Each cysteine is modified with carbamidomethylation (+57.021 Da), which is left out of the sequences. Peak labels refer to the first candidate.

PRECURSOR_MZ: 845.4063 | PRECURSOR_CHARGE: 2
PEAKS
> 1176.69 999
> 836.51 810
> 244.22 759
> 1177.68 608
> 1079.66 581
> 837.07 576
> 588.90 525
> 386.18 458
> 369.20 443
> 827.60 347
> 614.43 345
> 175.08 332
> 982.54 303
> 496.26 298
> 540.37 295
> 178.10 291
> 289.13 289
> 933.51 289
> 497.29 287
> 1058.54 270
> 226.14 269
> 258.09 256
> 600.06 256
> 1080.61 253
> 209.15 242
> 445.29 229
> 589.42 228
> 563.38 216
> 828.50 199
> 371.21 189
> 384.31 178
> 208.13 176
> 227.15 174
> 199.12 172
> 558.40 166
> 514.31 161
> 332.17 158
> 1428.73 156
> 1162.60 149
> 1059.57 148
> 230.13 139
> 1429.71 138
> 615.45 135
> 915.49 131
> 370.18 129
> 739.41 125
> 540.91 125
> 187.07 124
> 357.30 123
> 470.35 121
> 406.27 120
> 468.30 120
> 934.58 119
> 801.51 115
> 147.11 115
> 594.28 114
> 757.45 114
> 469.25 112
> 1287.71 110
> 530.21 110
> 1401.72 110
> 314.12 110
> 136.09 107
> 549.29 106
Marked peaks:
mz,ion
147.11,y1 +K
244.22,y2 +P
357.30,y3 +I
614.43,y5 +PC
757.45,y6 +E[+14.0157]
982.54,y8 +PQ
1079.66,y9 +P
540.37,y9^2
1176.69,y10 +P
588.90,y10^2
226.14,b2 +QP
386.18,b3 +C
514.31,b4 +Q
933.51,b8
739.41,y6-18
1287.71,y11-17
208.13,b2-18
209.15,b2-17
369.20,b3-17
496.26,b4-18
594.28,b5-17
915.49,b8-18
1058.54,b9-18
1428.73,b12-18
836.51,prec-18^2
370.18,b3-17 isotope
615.45,y5 isotope
934.58,b8 isotope
1059.57,b9-18 isotope
1080.61,y9 isotope
1177.68,y10 isotope
Potential peptides:
* QPCQPPPQE[+14.0157]PCIPK, probability 0.90
Mods: methylation on E9 | Calculated monoisotopic mass: 1688.8014 Da | Intensity explained: 60% | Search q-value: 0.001

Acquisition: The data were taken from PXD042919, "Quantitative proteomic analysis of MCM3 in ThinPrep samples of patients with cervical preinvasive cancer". The specimen is from Homo sapiens. Pilot clinical proteomics study testing whether proteins measured in residual ThinPrep cervical cytology samples (notably MCM3 and EVPL) can discriminate women with no lesion (NILM), ASC-US and low-grade lesion or worse (≥LSIL). These runs are the label-free DDA shotgun analyses of individual patient ThinPrep samples, measured in monthly batches on two Orbitrap instruments; targeted PRM was used for quantification. Recorded for this sample: material: cervical cytology cells (ThinPrep liquid-based sample); method: Orbitrap Fusion, DDA. Proteins were cut into peptides with trypsin. Fragments were measured at unit resolution, so match them within 0.5 m/z.